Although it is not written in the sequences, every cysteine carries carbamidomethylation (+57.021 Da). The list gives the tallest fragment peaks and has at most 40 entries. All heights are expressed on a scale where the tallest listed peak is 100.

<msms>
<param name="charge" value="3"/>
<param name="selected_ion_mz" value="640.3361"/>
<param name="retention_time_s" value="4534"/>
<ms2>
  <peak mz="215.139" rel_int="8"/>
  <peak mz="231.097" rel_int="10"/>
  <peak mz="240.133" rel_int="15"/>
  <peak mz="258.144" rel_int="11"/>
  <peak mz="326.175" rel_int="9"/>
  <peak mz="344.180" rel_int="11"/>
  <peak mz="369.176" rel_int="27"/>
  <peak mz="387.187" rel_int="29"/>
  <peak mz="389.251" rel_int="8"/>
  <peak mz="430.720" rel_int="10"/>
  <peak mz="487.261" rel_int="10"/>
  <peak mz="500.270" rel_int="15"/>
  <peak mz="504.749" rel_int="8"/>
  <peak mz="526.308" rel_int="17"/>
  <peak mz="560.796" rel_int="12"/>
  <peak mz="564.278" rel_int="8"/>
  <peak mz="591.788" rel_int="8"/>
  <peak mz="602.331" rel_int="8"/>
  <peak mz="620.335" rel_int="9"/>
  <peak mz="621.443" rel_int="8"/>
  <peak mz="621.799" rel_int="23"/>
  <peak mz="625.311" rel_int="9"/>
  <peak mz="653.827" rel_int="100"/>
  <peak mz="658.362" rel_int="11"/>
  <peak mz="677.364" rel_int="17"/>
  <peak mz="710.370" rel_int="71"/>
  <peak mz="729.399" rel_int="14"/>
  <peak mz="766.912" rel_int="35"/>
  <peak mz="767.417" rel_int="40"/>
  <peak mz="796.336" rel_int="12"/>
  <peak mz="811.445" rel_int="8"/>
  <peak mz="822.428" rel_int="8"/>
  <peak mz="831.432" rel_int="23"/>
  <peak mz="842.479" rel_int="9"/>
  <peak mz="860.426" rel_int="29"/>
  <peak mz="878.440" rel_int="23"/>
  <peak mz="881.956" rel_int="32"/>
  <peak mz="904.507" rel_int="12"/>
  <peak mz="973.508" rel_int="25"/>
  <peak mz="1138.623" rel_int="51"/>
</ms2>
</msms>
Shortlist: {"(carb)-LTELLGESEHQLHLTR": "99%"}
Elemental formula: C82H135N25O28 | Monoisotopic mass: 1917.9908 Da | Error: -2.3 ppm | Matched intensity: 62% | Cleavages seen: 11 of 15 | Stretches of unproven order: S8-E9, H10-L12, T15-R16
Fragment assignments: 389.25 is y3+ | 526.31 is y4+ | 904.51 is y7+ | 560.80 is y9++ | 625.31 is y10++ | 653.83 is y11++ | 710.37 is y12++ | 766.91 is y13++ | 831.43 is y14++ | 881.96 is y15++ | 258.14 is b2+ | 387.19 is b3+ | 500.27 is b4+ | 822.43 is b14++ | 240.13 is b2-H2O+ | 369.18 is b3-H2O+ | 215.14 is int LT | 231.10 is int TE | 344.18 is int TEL | 767.42 is y13++ isotope

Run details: Derived from Homo sapiens. The sample: strain: BT-474; material: cultured breast cancer cells; extract: full proteome, hydrophilic strong anion exchange fractionation; fraction: 15. Protease for the digest: trypsin. MS2 fragmentation method: HCD.